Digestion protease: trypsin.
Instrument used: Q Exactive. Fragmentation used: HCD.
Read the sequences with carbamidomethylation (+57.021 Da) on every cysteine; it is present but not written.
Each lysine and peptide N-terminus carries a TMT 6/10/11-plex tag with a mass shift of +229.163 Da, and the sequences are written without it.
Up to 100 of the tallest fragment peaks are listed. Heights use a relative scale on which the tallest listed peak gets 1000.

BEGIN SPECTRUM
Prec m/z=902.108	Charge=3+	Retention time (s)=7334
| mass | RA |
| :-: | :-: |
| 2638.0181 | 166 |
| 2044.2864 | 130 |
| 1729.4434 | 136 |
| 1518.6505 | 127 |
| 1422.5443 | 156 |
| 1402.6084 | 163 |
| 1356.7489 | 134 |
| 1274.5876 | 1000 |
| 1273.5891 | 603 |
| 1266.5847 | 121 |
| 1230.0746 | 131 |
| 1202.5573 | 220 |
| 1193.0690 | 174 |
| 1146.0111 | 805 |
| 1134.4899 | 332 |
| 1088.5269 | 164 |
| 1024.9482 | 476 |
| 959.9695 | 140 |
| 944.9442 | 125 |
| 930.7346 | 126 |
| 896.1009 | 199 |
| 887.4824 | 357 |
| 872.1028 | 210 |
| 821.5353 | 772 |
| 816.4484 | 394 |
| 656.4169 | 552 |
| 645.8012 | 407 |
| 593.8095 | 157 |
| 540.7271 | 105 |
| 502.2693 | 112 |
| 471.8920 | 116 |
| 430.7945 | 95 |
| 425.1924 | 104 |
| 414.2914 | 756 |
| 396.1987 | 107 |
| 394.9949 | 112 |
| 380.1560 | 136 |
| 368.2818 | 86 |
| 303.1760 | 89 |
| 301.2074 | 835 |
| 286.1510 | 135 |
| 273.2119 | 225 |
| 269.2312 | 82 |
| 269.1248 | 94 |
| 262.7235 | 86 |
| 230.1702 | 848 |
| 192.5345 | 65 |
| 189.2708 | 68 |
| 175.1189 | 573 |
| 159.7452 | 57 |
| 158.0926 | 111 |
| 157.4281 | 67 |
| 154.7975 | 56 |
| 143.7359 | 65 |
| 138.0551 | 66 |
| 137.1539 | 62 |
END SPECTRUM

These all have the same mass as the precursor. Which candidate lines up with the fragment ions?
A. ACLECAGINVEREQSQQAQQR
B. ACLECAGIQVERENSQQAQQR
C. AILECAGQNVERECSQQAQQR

Answer C: AILECAGQNVERECSQQAQQR. Totals of matched b and y ions: 5 for A, 6 for B and 14 for C.

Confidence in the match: confident, 99%
What each peak is: {"230.1702": "intact tag", "301.2074": "b1", "1146.0111": "y19^2+", "414.2914": "b2", "175.1189": "y1", "656.4169": "b4", "1024.9482": "y17^2+", "645.8012": "y10^2+", "816.4484": "b5", "887.4824": "b6", "1134.4899": "y9", "273.2119": "a1", "1202.5573": "y20^2+", "896.1009": "precursor-H2O^3+", "1193.0690": "b19-NH3^2+", "1402.6084": "y11-NH3", "286.1510": "y2-NH3", "944.9442": "y16^2+", "502.2693": "y4", "158.0926": "y1-NH3", "303.1760": "y2"}